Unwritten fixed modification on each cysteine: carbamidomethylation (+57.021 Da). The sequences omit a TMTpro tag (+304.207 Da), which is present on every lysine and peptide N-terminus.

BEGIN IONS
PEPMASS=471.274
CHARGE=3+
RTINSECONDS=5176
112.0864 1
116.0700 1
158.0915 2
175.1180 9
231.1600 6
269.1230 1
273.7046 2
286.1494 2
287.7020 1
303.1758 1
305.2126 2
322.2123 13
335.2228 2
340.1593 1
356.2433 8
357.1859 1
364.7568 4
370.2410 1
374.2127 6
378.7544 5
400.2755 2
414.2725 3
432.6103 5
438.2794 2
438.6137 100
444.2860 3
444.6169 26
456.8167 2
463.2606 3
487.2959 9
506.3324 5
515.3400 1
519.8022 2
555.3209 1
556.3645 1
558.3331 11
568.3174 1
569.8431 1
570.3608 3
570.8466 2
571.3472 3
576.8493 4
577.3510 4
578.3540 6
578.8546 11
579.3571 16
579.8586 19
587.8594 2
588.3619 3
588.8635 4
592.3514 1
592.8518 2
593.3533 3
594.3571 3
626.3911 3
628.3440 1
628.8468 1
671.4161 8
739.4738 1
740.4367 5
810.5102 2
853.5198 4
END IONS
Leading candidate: RLS[+79.9663]LALAQR (high)
Molecular formula: C52[13C]7H108N17[15N]2O18P; Measured neutral mass: 1410.800 Da
Assignments:
| m/z | ion |
|---|---|
| 112.0864 | immonium R-NH3 |
| 158.0915 | y1-NH3 |
| 175.1180 | y1 |
| 231.1600 | b1++ |
| 286.1494 | y2-NH3 |
| 287.7020 | b2++ |
| 303.1758 | y2 |
| 305.2126 | cleaved tag |
| 322.2123 | b3-H3PO4++ |
| 357.1859 | y3-NH3 |
| 374.2127 | y3 |
| 378.7544 | b4-H3PO4++ |
| 414.2725 | b5-H3PO4++ |
| 438.6137 | parent-H3PO4+++ |
| 463.2606 | b5++ |
| 487.2959 | y4 |
| 506.3324 | b7-H3PO4++ |
| 519.8022 | b6++ |
| 555.3209 | b7++ |
| 558.3331 | y5 |
| 570.3608 | b8-H3PO4++ |
| 671.4161 | y6 |
| 740.4367 | y7-H3PO4 |
| 853.5198 | y8-H3PO4 |

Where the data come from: Sample details: fraction: 6. The proteins had been digested by trypsin. Dissociation method: HCD.